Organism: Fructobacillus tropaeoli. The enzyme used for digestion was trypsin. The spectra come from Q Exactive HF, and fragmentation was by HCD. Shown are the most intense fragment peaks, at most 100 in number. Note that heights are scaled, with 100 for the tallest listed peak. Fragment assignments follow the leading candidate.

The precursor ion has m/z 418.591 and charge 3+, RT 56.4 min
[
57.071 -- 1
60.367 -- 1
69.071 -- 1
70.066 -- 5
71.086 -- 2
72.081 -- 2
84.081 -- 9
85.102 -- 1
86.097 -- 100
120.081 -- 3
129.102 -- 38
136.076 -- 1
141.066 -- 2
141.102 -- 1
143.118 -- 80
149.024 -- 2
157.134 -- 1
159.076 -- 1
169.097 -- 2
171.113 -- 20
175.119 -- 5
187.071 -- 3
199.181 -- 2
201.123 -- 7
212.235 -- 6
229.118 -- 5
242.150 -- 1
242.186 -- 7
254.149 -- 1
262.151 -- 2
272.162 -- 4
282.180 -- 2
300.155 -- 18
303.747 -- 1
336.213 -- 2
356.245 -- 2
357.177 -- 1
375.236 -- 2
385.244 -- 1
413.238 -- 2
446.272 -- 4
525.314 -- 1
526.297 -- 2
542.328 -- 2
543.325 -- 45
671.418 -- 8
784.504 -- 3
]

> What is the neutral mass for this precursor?
From (m/z − 1.00728) × 3 we get 1252.751 Da.

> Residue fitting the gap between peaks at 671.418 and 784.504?
gap=113.086; residue=leucine or isoleucine (L/I); residue mass=113.084

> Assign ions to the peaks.
y1	175.119
y2	262.151
y3	375.236
y4	446.272
y5	543.325
y6	671.418
y6++	336.213
y7	784.504
y10++	542.328
b2	171.113
b3	242.150
b4	357.177
y5-H2O	525.314
y5-NH3	526.297
a2	143.118
internal-PA-CO	141.102
internal-AD-CO	159.076
internal-PA	169.097
internal-AD	187.071
internal-LS	201.123
internal-DI	229.118
internal-LK	242.186
internal-ALS-H2O	254.149
internal-ALS	272.162
internal-PAL	282.180
internal-LAD	300.155
internal-LADI	413.238
P immonium	70.066
K-NH3 immonium	84.081
L/I immonium	86.097

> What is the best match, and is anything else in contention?
GLADILKPALSR - 0.99

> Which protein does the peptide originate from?
ATP-binding subunit ClpA (ClpA) (FTRO_0080070, A0A3F3H4L1), residues 222 to 233.

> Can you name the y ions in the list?
y1, y2, y3, y4, y5, y6, y7 and y10.

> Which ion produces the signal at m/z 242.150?
The annotation at m/z 242.150 is b3, which stands for the first 3 residues (GLA), charge 1+.

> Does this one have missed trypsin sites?
Missed sites: 0.